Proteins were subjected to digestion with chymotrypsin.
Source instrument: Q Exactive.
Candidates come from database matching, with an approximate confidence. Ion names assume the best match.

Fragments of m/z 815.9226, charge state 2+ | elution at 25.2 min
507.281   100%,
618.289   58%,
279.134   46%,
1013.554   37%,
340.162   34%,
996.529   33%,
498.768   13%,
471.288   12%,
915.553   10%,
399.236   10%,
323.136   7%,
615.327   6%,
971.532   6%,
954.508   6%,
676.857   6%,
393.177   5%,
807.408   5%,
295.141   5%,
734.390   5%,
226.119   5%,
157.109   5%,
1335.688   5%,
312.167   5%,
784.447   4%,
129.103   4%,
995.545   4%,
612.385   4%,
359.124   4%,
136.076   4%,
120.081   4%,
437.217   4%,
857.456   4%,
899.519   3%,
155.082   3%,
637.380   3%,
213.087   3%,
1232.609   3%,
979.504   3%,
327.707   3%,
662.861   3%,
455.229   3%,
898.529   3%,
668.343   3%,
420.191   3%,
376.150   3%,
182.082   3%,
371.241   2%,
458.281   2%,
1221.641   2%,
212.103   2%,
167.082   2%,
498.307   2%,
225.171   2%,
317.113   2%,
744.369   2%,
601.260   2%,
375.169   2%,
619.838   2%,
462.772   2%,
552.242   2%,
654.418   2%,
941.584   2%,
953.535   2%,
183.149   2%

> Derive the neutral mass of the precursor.
Mass (neutral) 1629.831 Da, computed as (m/z − 1.00728) × 2.

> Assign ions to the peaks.
  182.08 y1
  279.13 y2
  393.18 y3
  618.29 y6
  1232.61 y11
  399.24 b3
  498.31 b4
  898.53 b7
  1013.55 b8
  507.28 b8(2+)
  619.84 b11(2+)
  676.86 b12(2+)
  375.17 y3-H2O
  376.15 y3-NH3
  601.26 y6-NH3
  637.38 b5-NH3
  784.45 b6-NH3
  995.55 b8-H2O
  996.53 b8-NH3
  498.77 b8-NH3(2+)
  1221.64 b11-NH3
  1335.69 b12-NH3
  668.34 b12-NH3(2+)
  371.24 a3
  807.41 prec-NH3(2+)
  155.08 PG internal
  212.10 NP internal
  213.09 PD internal
  226.12 PGA internal
  340.16 PGAN internal
  437.22 PGANP internal
  552.24 PDPGAN internal
  120.08 F immonium
  136.08 Y immonium

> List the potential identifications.
RIEVRFPDPGANPY (99%)

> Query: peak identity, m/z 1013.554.
What appears at m/z 1013.554 is b8, namely the first 8 residues (RIEVRFPD), charge 1+.

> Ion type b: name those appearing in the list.
b3, b4, b7, b8, b11 and b12.

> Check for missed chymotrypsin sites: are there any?
No, none.

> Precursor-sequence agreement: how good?
The m/z should be 815.9204 in theory, so the error is +2.6 ppm.